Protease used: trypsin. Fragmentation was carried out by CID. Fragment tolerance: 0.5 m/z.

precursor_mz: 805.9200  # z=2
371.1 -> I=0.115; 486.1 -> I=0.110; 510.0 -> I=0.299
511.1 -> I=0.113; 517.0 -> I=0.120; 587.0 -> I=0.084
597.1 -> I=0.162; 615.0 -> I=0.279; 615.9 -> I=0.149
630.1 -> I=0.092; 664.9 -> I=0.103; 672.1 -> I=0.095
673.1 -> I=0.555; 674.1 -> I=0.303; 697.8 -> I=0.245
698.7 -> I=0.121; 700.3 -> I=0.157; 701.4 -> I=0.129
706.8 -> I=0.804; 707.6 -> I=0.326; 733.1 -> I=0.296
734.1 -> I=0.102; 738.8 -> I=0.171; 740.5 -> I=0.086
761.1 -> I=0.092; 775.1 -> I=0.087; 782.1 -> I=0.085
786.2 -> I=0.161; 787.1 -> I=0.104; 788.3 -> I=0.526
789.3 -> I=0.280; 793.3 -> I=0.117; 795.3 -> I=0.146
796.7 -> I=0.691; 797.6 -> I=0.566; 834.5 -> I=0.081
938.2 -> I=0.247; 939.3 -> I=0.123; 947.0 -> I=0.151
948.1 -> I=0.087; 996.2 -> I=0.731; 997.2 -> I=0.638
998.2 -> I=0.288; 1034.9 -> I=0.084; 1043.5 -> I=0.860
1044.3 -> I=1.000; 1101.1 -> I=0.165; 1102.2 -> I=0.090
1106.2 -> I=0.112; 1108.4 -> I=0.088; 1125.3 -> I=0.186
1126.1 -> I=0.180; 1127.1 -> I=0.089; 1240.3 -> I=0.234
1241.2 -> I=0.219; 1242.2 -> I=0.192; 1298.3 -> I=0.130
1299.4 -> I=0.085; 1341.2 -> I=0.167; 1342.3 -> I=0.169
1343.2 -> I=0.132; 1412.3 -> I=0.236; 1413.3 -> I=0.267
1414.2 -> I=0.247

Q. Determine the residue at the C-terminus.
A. Lysine [K].

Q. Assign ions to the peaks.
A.
- 510.0: y4
- 673.1: y5 +Y
- 786.2: y6 +I
- 996.2: y8 +PL
- 1125.3: y9 +E
- 1240.3: y10 +D
- 1341.2: y11 +T
- 1412.3: y12 +A
- 706.8: y12^2
- 371.1: b4
- 486.1: b5 +D
- 615.0: b6 +E
- 938.2: b9 +PLI
- 1108.4: y9-NH3
- 597.1: b6-H2O
- 587.0: a6
- 796.7: p-H2O^2
- 511.1: y4+i
- 615.9: b6+i
- 674.1: y5+i
- 787.1: y6+i
- 939.3: b9+i
- 1241.2: y10+i
- 1342.3: y11+i

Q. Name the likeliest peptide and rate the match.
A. VVATDEPLIYDTFK
Assignment confidence: 0.99
Close rivals: none close